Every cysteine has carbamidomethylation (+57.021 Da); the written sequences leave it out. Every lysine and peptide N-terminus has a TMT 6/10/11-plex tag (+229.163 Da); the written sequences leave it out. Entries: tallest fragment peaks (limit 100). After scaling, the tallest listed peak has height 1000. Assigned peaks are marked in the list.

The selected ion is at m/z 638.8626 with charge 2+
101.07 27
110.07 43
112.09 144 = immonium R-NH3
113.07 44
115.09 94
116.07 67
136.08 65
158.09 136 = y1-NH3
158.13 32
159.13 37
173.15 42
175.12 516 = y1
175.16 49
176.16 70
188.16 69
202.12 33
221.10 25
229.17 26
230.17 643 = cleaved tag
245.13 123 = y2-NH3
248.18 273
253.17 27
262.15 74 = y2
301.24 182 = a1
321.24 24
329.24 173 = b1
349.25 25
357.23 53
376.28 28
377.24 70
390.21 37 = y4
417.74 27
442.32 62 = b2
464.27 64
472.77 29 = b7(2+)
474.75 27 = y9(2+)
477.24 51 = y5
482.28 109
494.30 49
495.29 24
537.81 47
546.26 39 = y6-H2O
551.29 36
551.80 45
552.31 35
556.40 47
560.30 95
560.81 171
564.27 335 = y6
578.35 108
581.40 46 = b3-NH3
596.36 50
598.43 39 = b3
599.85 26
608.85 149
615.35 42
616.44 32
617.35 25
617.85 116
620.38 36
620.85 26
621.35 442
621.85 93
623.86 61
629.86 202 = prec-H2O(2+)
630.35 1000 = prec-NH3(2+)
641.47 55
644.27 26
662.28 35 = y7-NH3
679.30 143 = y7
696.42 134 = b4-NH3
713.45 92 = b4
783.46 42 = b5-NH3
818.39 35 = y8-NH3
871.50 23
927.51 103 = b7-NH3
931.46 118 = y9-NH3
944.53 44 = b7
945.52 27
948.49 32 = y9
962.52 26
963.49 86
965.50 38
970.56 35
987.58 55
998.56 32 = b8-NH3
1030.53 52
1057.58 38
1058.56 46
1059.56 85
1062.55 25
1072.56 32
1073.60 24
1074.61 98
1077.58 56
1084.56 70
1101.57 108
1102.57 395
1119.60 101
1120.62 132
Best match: VLRDSSGASR
Conf.: firm
PTMs: only the fixed ones | Chemical formula: C49[13C]4H94N17[15N]O18 | Intensity explained: 49% | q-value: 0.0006 | Measured neutral mass: 1275.711 Da | Residues the ladder does not order: none

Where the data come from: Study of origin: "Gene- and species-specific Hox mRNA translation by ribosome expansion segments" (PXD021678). The biological source of the sample is Mus musculus. The sample: strain: C3H/10T1/2; material: cell lysate; extract: 4xS1m aptamer RNA pulldown, RNase A eluate. Protein cleavage by trypsin. Acquired on LTQ Orbitrap Elite with HCD.